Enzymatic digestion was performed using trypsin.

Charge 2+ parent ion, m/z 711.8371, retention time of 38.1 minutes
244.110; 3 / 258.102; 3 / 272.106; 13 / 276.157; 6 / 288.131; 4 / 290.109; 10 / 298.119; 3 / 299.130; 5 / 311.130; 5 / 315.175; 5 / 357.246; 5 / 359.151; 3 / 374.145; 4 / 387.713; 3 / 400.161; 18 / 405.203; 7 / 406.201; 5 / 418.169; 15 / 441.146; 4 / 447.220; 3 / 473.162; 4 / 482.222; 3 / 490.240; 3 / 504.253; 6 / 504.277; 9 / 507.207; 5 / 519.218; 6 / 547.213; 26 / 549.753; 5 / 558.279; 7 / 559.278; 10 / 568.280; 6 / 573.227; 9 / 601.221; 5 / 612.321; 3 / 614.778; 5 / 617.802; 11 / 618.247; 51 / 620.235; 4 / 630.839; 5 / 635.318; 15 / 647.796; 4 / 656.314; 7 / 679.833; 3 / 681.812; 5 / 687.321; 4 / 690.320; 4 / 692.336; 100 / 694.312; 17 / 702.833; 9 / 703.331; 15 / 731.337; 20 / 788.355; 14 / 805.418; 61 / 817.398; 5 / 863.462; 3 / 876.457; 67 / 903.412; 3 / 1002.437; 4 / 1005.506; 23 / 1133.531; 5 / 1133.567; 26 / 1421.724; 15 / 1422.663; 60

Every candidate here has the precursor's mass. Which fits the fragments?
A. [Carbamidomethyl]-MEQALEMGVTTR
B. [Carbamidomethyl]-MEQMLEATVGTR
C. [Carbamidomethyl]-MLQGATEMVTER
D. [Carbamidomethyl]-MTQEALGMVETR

D, i.e. [Carbamidomethyl]-MTQEALGMVETR.

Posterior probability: 85%
Fragment assignments: 272.106 is b2-H2O; 359.151 is int. TQE; 400.161 is b3-H2O; 405.203 is y3; 418.169 is b3; 504.277 is y4; 519.218 is a4; 547.213 is b4; 558.279 is y10-H2O++; 601.221 is b5-NH3; 617.802 is y11++; 618.247 is b5; 635.318 is y5; 692.336 is y6; 702.833 is prec-H2O++; 703.331 is prec-NH3++; 731.337 is b6; 788.355 is b7; 805.418 is y7; 876.457 is y8; 1005.506 is y9; 1133.567 is y10; 1422.663 is prec